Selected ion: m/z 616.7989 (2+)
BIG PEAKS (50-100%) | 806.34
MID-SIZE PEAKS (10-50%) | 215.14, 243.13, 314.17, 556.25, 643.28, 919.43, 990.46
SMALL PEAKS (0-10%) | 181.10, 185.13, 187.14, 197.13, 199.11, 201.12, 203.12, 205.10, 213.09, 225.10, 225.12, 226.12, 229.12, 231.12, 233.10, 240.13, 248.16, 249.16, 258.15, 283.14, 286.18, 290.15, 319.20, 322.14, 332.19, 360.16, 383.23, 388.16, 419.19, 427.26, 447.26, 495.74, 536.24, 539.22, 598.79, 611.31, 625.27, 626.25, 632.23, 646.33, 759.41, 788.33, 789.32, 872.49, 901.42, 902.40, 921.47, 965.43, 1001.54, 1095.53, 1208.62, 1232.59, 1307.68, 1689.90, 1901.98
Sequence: [+27.9949]-TIAIYSHEDR - 90%
Formula: C53H81N15O19
Matched intensity: 82%
Backbone bonds with an ion: 7 of 9
Protein: Pyruvate carboxylase 2 (PYC2, P32327)
Location: 46-55
Order taken from the database: T1-I2, D9-R10
Identified fragments:
806.34: y6
314.17: b3
919.43: y7
243.13: b2
643.28: y5
990.46: y8
215.14: a2
556.25: y4
1232.59: prec
427.26: b4
225.12: b2-H2O
290.15: y2
495.74: y8++
789.32: y6-NH3
419.19: y3
788.33: y6-H2O
286.18: a3
322.14: y5++
902.40: y7-NH3
185.13: internal IA
388.16: internal YSH
901.42: y7-H2O
225.10: internal SH
539.22: y4-NH3
626.25: y5-NH3
625.27: y5-H2O

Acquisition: The sample under study is from Saccharomyces cerevisiae. Experimental condition: material: affinity pull-down eluate. Enzyme used for proteolysis: trypsin. The data come from Orbitrap Fusion Lumos. Fragment peaks have been charge-reduced to 1+ wherever their charge could be determined.